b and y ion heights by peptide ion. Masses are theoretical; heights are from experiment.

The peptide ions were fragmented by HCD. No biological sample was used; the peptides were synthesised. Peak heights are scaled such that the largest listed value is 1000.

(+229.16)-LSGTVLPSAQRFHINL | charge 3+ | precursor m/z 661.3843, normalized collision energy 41
588.355[1000] b4+
687.424[740] b5+
1182.638[350] y10+
800.508[220] b6+
343.254[160] b1+
670.398[160] b11++
487.308[130] b3+
812.462[120] b13++
1085.585[90] y9+
246.145[80] y2+
430.286[70] b2+
743.933[40] b12++
927.516[30] y7+
998.553[30] y8+
132.102[20] y1+
496.288[20] y4+
1295.722[20] y11+
591.823[10] y10++

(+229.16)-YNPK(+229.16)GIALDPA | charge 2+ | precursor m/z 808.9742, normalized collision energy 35
715.924[1000] b9++
601.869[220] b7++
566.350[150] b6++
187.108[120] y2+
658.411[100] b8++
507.276[90] b2+
393.234[70] b1+
509.808[60] b5++
302.135[20] y3+
1131.693[20] b6+
1202.730[20] b7+
1430.841[20] b9+
764.450[10] b10++
1018.609[10] b5+
1110.672[10] y9+
1315.814[10] b8+

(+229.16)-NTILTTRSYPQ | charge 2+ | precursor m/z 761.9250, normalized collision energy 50
244.129[1000] y2+
445.261[1000] b2+
344.213[650] b1+
558.345[610] b3+
147.076[580] y1+
671.429[260] b4+
772.477[70] b5+
515.316[50] b7++
407.193[40] y3+
650.326[30] y5+
751.373[20] y6+
873.524[20] b6+
965.505[20] y8+

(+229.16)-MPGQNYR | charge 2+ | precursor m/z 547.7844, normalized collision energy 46
361.211[1000] b1+
175.119[970] y1+
734.358[610] y6+
515.285[350] b3+
338.182[210] y2+
643.344[210] b4+
757.386[140] b5+
637.305[110] y5+
452.225[100] y3+

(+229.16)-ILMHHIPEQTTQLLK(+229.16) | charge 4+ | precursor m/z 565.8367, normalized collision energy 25
489.360[1000] y2+
376.276[775] y1+
829.948[525] b12++
602.444[500] y3+
664.871[300] b9++
730.502[250] y4+
487.794[225] b6++
715.395[225] b10++
974.581[200] b6+
886.490[175] b13++
443.583[125] b9+++
600.842[125] b8++
765.919[125] b11++
431.252[100] b5++
477.266[100] b10+++
553.634[100] b12+++
245.184[75] y2++
591.329[75] b13+++
301.726[50] y3++
510.948[50] b11+++
724.438[50] b4+
365.755[25] y4++
861.497[25] b5+

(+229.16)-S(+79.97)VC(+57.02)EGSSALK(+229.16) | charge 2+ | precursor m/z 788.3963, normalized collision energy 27
376.276[1000] y1+
397.169[770] b1+
791.482[750] y6+
785.310[490] b4+
1080.556[320] y8+
489.360[270] y2+
647.429[250] y4+
560.397[200] y3+
1179.624[200] y9+
920.525[190] y7+
1200.517[170] b9+
656.268[130] b3+
496.237[120] b2+
842.332[80] b5+
929.364[40] b6+
1087.433[40] b8+

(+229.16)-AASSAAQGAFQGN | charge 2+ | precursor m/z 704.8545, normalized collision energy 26
944.500[1000] b9+
1091.568[585] b10+
816.441[479] b7+
688.383[362] b6+
318.141[309] y3+
465.209[266] y4+
617.346[192] b5+
873.463[192] b8+
593.268[85] y6+
721.326[74] y7+
133.061[64] y1+
1219.627[64] b11+
190.082[43] y2+
792.363[43] y8+
372.244[32] b2+
536.246[32] y5+
459.276[21] b3+

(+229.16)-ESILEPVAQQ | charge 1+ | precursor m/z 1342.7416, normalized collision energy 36
559.329[1000] b3+
801.456[880] b5+
446.245[810] b2+
672.413[790] b4+
359.213[290] b1+
898.508[250] b6+
997.577[130] b7+
542.293[70] y5+
147.076[60] y1+
1068.614[50] b8+
346.172[40] y3+
275.135[30] y2+
445.241[30] y4+
1196.672[20] b9+

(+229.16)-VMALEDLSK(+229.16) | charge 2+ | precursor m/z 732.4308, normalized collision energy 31
576.392[1000] y3+
329.239[970] b1+
888.470[960] b6+
1135.623[860] y8+
531.316[680] b3+
460.279[610] b2+
376.276[530] y1+
1004.583[490] y7+
820.461[460] y5+
691.419[450] y4+
933.545[450] y6+
644.400[430] b4+
463.308[410] y2+
773.443[370] b5+
1001.554[250] b7+
1088.586[150] b8+

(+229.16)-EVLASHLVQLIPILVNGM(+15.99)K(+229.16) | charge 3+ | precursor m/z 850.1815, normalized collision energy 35
603.856[1000] b9++
433.750[690] b6++
490.292[660] b7++
539.827[480] b8++
1116.665[480] y8+
660.398[430] b10++
729.434[330] b5+
866.493[110] b6+
694.376[100] y4+
642.402[80] b4+
793.444[80] y5+
979.577[80] b7+
376.276[70] y1+
580.333[70] y3+
716.940[60] b11++
906.528[60] y6+
1078.646[60] b8+
1206.704[50] b9+
1229.749[50] y9+
1319.788[50] b10+
558.836[40] y8++
571.365[30] b3+
1432.873[30] b11+
458.281[20] b2+
1019.612[20] y7+
1342.833[20] y10+
1470.891[20] y11+
359.213[10] b1+
523.311[10] y2+

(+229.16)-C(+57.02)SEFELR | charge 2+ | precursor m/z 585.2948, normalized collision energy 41
288.203[1000] y2+
606.275[940] b3+
175.119[860] y1+
882.386[540] b5+
753.344[480] b4+
390.201[250] b1+
564.314[220] y4+
477.233[160] b2+
780.389[160] y6+
693.357[40] y5+
417.246[30] y3+

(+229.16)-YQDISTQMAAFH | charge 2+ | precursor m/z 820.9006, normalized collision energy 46
156.077[1000] y1+
636.319[900] b3+
749.403[190] b4+
393.234[180] b1+
521.292[150] b2+
836.435[120] b5+
303.145[100] y2+
1065.541[60] b7+
937.483[40] b6+
374.182[20] y3+
1196.582[10] b8+

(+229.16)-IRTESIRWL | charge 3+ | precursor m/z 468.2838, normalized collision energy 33
674.398[1000] y5+
365.226[548] b4++
474.282[428] y3+
587.366[428] y4+
250.181[405] b2++
465.285[381] b6++
408.742[357] b5++
132.102[286] y1+
343.254[286] b1+
543.335[286] b7++
904.489[286] y7+
803.441[238] y6+
318.181[167] y2+
530.799[95] y8++
300.705[71] b3++
929.562[48] b6+